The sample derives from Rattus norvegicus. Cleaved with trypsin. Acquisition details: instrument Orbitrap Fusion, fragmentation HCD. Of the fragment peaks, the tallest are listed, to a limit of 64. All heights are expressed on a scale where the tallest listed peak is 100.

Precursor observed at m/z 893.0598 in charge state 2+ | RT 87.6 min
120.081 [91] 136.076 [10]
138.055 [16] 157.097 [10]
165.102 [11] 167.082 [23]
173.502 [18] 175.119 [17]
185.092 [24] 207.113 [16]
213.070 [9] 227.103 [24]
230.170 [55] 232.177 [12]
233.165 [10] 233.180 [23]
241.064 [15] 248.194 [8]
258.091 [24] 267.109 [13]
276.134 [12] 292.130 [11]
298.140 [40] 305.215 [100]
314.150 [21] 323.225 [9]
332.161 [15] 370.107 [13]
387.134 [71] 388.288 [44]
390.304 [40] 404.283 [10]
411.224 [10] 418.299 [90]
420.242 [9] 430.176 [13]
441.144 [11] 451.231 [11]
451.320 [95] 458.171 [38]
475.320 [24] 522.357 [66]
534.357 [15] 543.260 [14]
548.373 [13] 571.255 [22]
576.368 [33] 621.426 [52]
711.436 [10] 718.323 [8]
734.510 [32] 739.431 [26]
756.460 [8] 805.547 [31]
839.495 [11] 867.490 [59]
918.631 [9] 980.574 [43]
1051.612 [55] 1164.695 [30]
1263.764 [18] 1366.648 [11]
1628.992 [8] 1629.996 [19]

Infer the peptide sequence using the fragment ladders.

A neutral mass of 1784.105 Da follows from the precursor at m/z 893.0598 with charge 2+.

The y ions, taken from the C-terminus, build up from water plus a proton (19.018):
y1 451.320: +432.302 = K(+304.21)
y2 522.357: +71.037 = A
y3 621.426: +99.069 = V
y4 734.510: +113.084 = L/I
y5 805.547: +71.037 = A
y6 918.631: +113.084 = L/I
Whole peptide (MH+) minus the last y ion: 866.48 = a gap (residues unknown)

Here is the b series, read from the N-terminus and starting from a proton (1.007):
b1 418.299: +417.292 = L/I with the terminal +304.21
b2 475.320: +57.021 = G
b3 576.368: +101.048 = T
b4 739.431: +163.063 = Y
b5 867.490: +128.059 = Q
b6 980.574: +113.084 = L/I
b7 1051.612: +71.038 = A
b8 1164.695: +113.083 = L/I
b9 1263.764: +99.069 = V
Gap between the last b ion and the whole peptide (MH+, less water): 503.34 = a gap that could be A + K(+304.21)

Matched peptide: [TMTpro]-IGTYQLAIVAK[TMTpro]. Calculated mass: 1784.106 Da. The steps do not tell L from I, so the letters chosen there are not shown by the ladders.

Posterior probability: 0.99
Peak labels: 305.215 is intact tag; 451.320 is y1+; 418.299 is b1+; 522.357 is y2+; 867.490 is b5+; 1051.612 is b7+; 621.426 is y3+; 980.574 is b6+; 390.304 is a1+; 576.368 is b3+; 734.510 is y4+; 805.547 is y5+; 1164.695 is b8+; 739.431 is b4+; 475.320 is b2+; 1263.764 is b9+; 548.373 is a3+; 292.130 is internal YQ; 839.495 is a5+; 711.436 is a4+; 136.076 is Y immonium; 918.631 is y6+